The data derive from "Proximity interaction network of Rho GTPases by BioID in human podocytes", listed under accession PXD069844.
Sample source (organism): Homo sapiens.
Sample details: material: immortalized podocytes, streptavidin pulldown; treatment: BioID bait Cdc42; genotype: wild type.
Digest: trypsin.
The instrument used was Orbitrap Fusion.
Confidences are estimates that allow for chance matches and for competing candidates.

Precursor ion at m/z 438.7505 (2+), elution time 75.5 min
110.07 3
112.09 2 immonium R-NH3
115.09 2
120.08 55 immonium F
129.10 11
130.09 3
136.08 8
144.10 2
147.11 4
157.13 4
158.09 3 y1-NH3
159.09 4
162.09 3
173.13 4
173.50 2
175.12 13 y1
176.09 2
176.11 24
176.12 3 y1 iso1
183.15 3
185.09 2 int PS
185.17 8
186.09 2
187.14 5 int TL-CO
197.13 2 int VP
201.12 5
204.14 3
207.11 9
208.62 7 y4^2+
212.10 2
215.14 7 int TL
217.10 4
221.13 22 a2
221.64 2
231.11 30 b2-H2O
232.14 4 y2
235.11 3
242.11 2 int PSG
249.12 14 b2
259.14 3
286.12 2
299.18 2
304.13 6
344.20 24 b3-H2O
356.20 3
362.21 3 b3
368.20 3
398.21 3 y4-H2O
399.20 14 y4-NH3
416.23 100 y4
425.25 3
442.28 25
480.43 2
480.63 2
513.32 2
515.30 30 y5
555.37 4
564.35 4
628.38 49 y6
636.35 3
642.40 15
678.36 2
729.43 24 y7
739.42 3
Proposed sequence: FTLVPSGR
Estimated probability: 0.99
Error: -0.1 ppm
Intensity explained: 67%
Bond coverage: 6 of 7
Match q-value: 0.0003
Protein: Nectin-2 (NECTIN2, Q92692)
Taxon: Homo sapiens
Measured neutral mass: 875.486 Da
Order not fixed by the main ion series: P5-S6